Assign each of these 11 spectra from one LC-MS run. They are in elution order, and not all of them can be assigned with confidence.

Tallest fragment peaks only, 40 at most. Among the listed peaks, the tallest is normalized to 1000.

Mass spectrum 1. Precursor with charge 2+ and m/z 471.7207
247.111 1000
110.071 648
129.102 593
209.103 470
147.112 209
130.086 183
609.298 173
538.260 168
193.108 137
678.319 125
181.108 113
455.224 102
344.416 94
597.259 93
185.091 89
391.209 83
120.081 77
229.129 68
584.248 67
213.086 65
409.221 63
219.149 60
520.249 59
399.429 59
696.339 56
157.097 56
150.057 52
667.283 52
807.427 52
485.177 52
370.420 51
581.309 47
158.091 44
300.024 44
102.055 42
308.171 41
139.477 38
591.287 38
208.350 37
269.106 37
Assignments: 150.057 y1; 247.111 y2; 209.103 b2; 308.171 b3; 409.221 b4; 538.260 b5; 609.298 b6; 391.209 b4-H2O; 520.249 b5-H2O; 591.287 b6-H2O; 678.319 b7-H2O; 181.108 a2; 157.097 internal-SP-CO; 185.091 internal-SP; 102.055 imm. E; 110.071 imm. H
Candidate peptides:
1) HAVTEASPM, confident, 99%
Intensity explained: 58%

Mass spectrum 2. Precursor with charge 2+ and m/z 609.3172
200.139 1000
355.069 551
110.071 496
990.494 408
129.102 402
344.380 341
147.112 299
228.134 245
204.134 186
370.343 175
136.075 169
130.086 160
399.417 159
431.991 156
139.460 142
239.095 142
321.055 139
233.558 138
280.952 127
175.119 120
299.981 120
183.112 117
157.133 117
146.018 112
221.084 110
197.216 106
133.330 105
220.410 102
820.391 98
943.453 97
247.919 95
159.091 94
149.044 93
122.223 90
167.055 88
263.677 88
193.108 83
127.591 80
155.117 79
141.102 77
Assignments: 147.112 y1; 204.134 y2; 820.391 y8; 990.494 y10; 228.134 b2; 943.453 b9; 129.102 y1-H2O; 130.086 y1-NH3; 200.139 a2; 110.071 imm. H
Candidate peptides:
1) NIGISAHIDAGK with a sodium ion in place of a proton (+21.982 Da); the site is not settled, tentative, 40%

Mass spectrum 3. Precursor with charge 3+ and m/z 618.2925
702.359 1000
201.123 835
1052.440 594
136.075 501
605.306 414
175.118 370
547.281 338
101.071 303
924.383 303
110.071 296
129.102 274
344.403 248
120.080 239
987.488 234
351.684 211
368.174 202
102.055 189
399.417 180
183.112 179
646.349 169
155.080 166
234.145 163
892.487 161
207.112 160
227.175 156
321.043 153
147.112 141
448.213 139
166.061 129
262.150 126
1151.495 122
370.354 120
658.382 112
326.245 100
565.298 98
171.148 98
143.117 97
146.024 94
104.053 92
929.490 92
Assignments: 175.118 y1; 605.306 y5; 702.359 y6; 351.684 y6^2; 929.490 y8; 368.174 b3; 924.383 b8; 1052.440 b9; 1151.495 b10; 101.071 imm. Q; 102.055 imm. E; 104.053 imm. M; 110.071 imm. H
Candidate peptides:
1) MVHPDQSEQVPGMIER, fairly confident, 90%
Intensity explained: 44%

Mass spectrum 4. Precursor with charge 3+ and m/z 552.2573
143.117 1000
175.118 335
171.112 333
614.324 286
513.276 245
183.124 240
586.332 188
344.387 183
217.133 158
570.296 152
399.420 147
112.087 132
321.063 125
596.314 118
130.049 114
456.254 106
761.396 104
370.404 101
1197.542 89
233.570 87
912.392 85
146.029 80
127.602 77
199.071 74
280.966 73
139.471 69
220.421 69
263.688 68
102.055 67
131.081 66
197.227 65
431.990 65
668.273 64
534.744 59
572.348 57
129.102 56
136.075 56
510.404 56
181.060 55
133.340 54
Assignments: 668.273 y3; 456.254 b4; 513.276 b5; 614.324 b6; 129.102 y1-H2O; 596.314 b6-H2O; 586.332 a6; 102.055 imm. E; 112.087 imm. R-NH3
Candidate peptides:
1) RAVEGTPFEC[Glutathione]LK, doubtful, 35%

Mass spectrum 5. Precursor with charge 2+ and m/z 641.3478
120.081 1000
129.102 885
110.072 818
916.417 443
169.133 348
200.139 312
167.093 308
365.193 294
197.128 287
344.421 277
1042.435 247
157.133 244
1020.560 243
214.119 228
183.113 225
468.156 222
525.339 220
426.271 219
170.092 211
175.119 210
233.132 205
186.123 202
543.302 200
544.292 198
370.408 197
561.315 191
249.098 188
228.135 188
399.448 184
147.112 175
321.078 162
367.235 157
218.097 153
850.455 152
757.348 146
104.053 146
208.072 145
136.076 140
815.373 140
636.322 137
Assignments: no ion series assigned
Candidate peptides: unknown

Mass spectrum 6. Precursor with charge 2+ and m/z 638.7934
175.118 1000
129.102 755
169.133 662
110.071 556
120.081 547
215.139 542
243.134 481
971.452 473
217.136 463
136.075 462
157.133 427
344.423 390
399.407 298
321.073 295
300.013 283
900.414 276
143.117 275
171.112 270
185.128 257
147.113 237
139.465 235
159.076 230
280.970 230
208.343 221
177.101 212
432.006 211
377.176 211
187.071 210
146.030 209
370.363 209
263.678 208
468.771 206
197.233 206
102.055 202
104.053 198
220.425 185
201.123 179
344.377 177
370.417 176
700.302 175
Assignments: no ion series assigned
Candidate peptides: unidentified

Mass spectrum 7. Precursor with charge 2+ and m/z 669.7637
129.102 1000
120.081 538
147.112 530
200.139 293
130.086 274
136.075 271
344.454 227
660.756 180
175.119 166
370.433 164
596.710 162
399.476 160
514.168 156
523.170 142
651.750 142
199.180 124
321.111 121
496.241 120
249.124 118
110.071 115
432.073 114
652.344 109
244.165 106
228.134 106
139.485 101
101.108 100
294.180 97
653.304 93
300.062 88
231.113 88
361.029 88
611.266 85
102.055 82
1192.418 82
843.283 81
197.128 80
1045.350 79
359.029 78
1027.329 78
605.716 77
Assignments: 147.112 y1; 294.180 y2; 496.241 y4; 611.266 y5; 843.283 b7; 1045.350 b9; 1192.418 b10; 129.102 y1-H2O; 130.086 y1-NH3; 1027.329 b9-H2O; 102.055 a1; 249.124 a2; 660.756 p-H2O^2; 101.108 imm. K; 120.081 imm. F
Candidate peptides:
1) EFADNLDSDFK with a calcium ion in place of two protons (+37.947 Da); the site is not settled, tentative, 40%

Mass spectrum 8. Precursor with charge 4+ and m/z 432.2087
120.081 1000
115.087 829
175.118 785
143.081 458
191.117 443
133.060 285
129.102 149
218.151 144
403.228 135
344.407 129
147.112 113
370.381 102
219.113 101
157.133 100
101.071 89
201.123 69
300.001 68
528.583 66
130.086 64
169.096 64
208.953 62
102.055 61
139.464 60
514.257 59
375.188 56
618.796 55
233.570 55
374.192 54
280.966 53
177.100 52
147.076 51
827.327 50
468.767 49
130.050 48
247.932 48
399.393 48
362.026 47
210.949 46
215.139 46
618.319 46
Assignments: 175.118 y1; 403.228 y3; 618.319 y5; 618.796 y11^2; 143.081 b2; 827.327 b8; 514.257 y4-NH3; 115.087 a2; 169.096 internal-PA; 191.117 internal-AF-CO; 219.113 internal-AF; 101.071 imm. Q; 102.055 imm. E; 120.081 imm. F
Candidate peptides:
1) AAAFEGELIPASQIDR with a calcium ion in place of two protons (+37.947 Da); the site is not settled, tentative, 40%

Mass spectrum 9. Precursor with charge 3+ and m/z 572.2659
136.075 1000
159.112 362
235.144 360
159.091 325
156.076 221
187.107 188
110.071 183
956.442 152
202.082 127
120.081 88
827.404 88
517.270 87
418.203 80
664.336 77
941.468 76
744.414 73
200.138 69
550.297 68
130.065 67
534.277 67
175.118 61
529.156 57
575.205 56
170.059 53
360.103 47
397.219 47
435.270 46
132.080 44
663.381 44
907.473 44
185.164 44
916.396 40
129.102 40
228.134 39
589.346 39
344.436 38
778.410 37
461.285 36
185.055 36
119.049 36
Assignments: 156.076 y1; 397.219 y3; 534.277 y4; 744.414 y6; 907.473 y7; 235.144 a2; 360.103 internal-DED; 461.285 internal-PLHI; 589.346 internal-PLHIQ; 110.071 imm. H; 136.075 imm. Y; 159.091 imm. W
Candidate peptides:
1) YVWDEDYPLHIQH, leaning, 65%

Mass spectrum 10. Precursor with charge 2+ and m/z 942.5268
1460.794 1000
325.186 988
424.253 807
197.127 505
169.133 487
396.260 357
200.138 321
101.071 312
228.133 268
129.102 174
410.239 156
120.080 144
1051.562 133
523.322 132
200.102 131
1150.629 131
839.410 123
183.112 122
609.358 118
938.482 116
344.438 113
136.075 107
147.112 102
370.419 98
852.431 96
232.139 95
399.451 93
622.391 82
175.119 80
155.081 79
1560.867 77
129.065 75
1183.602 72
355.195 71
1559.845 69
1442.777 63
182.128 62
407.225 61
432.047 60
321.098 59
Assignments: 147.112 y1; 609.358 y5; 839.410 y7; 938.482 y8; 1051.562 y9; 1150.629 y10; 1460.794 y14; 197.127 b2; 325.186 b3; 424.253 b4; 129.102 y1-H2O; 1442.777 y14-H2O; 407.225 b4-NH3; 169.133 a2; 396.260 a4; 155.081 internal-PG; 200.138 internal-VQ-CO; 228.133 internal-VQ; 410.239 internal-PGGVV; 523.322 internal-PGGVVL; 101.071 imm. Q; 120.080 imm. F
Candidate peptides:
1) PVQVPGGVVLVDDTFTIK, confident, 99%
Intensity explained: 81%

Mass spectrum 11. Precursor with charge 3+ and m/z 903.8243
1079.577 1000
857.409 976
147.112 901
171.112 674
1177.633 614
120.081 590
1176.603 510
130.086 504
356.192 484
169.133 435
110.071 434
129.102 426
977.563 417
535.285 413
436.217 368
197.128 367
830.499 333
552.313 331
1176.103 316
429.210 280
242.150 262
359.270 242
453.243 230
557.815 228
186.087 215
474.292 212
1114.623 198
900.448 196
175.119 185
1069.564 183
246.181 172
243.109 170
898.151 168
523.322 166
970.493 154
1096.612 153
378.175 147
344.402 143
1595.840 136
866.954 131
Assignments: 147.112 y1; 246.181 y2; 474.292 y4; 830.499 y8; 977.563 y9; 1114.623 y10; 557.815 y10^2; 1079.577 y20^2; 1177.633 y22^2; 171.112 b2; 242.150 b3; 356.192 b4; 453.243 b5; 552.313 b6; 1595.840 b16; 866.954 b17^2; 1176.103 b23^2; 129.102 y1-H2O; 130.086 y1-NH3; 1096.612 y10-H2O; 436.217 b5-NH3; 535.285 b6-NH3; 898.151 p-NH3^3; 169.133 internal-PV-CO; 186.087 internal-AN; 197.128 internal-PV; 243.109 internal-GAN; 523.322 internal-PLQLA; 110.071 imm. H; 120.081 imm. F; 1176.603 b23^2+i
Candidate peptides:
1) LGANPVPLQLAIGAEEHFTGVVDLVK plus a sodium ion in place of a proton (+21.982 Da), site not determined, tentative, 40%

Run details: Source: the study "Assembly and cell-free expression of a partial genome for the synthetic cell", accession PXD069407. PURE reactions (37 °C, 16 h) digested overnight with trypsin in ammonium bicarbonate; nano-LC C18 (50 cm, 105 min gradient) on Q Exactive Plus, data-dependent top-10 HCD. The sample: material: cell-free expression reaction (PURE system); time: 16 h at 37 °C; extract: tryptic digest. The protease here was trypsin.